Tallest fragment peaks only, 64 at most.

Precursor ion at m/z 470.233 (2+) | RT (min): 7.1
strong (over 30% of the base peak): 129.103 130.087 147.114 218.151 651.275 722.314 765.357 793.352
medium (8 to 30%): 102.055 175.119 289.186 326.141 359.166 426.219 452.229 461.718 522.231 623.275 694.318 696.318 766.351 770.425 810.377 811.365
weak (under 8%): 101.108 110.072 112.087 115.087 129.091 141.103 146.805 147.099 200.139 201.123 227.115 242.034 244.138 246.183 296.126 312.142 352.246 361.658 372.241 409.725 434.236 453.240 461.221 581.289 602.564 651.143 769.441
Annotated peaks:
y1 147.114
y2 218.151
y3 289.186
y5 581.289
y6 696.318
b2 244.138
b3 359.166
b4 522.231
b5 651.275
b5(2+) 326.141
b6 722.314
b6(2+) 361.658
b7 793.352
y1-H2O 129.103
y1-NH3 130.087
y2-H2O 200.139
y2-NH3 201.123
b2-NH3 227.115
a5 623.275
a6 694.318
a7 765.357
prec-H2O(2+) 461.221
prec-NH3(2+) 461.718
immonium K 101.108
immonium E 102.055
immonium R-NH3 112.087
Possible identities:
  SRDYEAAK, 0.99
Mods: none; Calculated mass: 938.4458 Da; Intensity explained: 79%; Observed mass: 938.451 Da; Order not shown by the fragments: S1-R2

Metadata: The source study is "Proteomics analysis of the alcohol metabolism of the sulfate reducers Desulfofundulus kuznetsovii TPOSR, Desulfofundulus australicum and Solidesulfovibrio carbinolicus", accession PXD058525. Recorded for this sample: material: cells; genotype: wild type; treatment: electron donor: methanol; dose: 20 mM; medium: sulfate basal medium with cobalt and vitamin B12; time: mid-exponential phase. Protease: trypsin. Acquisition details: instrument Orbitrap Exploris 480, fragmentation HCD.